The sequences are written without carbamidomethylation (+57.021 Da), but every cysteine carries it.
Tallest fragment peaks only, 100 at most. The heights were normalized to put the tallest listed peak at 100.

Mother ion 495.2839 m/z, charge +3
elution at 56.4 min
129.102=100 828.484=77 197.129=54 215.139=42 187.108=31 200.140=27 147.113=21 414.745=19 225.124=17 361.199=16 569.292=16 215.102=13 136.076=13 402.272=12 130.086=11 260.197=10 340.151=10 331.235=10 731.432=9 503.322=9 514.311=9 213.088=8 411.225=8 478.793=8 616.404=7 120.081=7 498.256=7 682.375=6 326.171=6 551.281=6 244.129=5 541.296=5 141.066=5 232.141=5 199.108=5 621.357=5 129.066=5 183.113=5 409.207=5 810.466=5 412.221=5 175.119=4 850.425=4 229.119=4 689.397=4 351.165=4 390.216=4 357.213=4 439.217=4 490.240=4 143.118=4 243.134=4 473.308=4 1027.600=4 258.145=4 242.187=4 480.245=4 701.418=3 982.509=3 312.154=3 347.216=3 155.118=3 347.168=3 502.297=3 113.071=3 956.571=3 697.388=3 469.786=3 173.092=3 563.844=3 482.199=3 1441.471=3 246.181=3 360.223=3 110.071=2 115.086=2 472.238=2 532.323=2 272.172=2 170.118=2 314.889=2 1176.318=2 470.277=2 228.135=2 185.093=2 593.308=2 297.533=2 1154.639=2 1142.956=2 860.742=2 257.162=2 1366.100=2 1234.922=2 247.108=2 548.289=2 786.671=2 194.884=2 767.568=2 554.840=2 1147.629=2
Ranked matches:
  ELDVAKPDLTAALK (confidence 99%)
Modifications: none
Formula: C66H114N16O22
Calculated monoisotopic mass: 1482.8294 Da
Precursor error: +0.3 ppm
Intensity explained: 56%
Protein: Glial fibrillary acidic protein (GFAP, P14136)
Position in protein: 223-236
Taxon: Homo sapiens
Order taken from the database: E1-L2
Peak identities: 129.102 [y1-H2O] | 828.484 [y8] | 215.139 [a2] | 147.113 [y1] | 414.745 [y8++] | 225.124 [b2-H2O] | 569.292 [int. PDLTAA] | 402.272 [y4] | 130.086 [y1-NH3] | 260.197 [y2] | 340.151 [b3-H2O] | 331.235 [y3] | 731.432 [y7] | 503.322 [y5] | 514.311 [y10++] | 478.793 [y9++] | 616.404 [y6] | 498.256 [int. PDLTA] | 326.171 [int. PDL] | 244.129 [int. TAA] | 621.357 [y12++] | 810.466 [y8-H2O] | 412.221 [int. AKPD] | 850.425 [b8-H2O] | 357.213 [y7-H2O++] | 439.217 [b4-H2O] | 243.134 [b2] | 242.187 [y2-H2O] | 956.571 [y9] | 469.786 [y9-H2O++] | 563.844 [y11++] | 470.277 [y9-NH3++] | 554.840 [y11-H2O++]

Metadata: Material from Homo sapiens was analysed. Recorded for this sample: clinical group: histologically normal; time: adult; material: spinal cord; extract: basic reversed-phase peptide fractionation; method: basic reversed-phase fractionation, LTQ Orbitrap Elite; fraction: 10. Fragmentation method: HCD.